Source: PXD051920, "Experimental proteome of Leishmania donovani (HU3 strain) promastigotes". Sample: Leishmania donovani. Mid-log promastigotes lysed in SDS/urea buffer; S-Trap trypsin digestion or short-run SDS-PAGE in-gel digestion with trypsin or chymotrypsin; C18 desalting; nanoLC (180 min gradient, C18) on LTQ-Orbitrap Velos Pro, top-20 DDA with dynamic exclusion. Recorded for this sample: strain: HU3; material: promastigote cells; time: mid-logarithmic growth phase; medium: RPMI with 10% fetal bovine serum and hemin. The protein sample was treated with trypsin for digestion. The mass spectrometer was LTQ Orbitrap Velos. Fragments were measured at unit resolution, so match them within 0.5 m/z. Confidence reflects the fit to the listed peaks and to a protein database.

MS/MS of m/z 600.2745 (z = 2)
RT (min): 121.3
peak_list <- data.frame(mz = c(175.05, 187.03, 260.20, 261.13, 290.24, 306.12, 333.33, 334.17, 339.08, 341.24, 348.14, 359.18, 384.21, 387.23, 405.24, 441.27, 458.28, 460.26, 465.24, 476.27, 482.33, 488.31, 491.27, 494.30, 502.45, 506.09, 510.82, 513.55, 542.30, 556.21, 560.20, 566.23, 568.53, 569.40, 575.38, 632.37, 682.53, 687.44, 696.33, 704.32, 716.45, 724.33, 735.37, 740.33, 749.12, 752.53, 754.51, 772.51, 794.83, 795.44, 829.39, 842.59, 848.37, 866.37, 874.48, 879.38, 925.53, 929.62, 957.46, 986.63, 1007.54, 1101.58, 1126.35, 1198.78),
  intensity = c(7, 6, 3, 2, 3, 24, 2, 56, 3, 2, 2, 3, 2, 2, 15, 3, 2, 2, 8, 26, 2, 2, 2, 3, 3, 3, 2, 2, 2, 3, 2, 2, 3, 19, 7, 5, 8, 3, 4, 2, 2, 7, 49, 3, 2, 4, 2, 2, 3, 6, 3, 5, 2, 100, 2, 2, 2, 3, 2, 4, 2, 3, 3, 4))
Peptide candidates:
#1 FWMC[Carbamidomethyl]VATER | 0.99
PTMs: carbamidomethylation on C4
Formula: C53H78N14O14S2
Precursor error: +6.8 ppm
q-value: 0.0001
Neutral mass: 1198.534 Da
Ion assignments:
175.05: y1
306.12: a2
334.17: b2
405.24: y3
458.28: y4-H2O
465.24: b3
476.27: y4
575.38: y5
696.33: a5
724.33: b5
735.37: y6
795.44: b6
848.37: y7-H2O
866.37: y7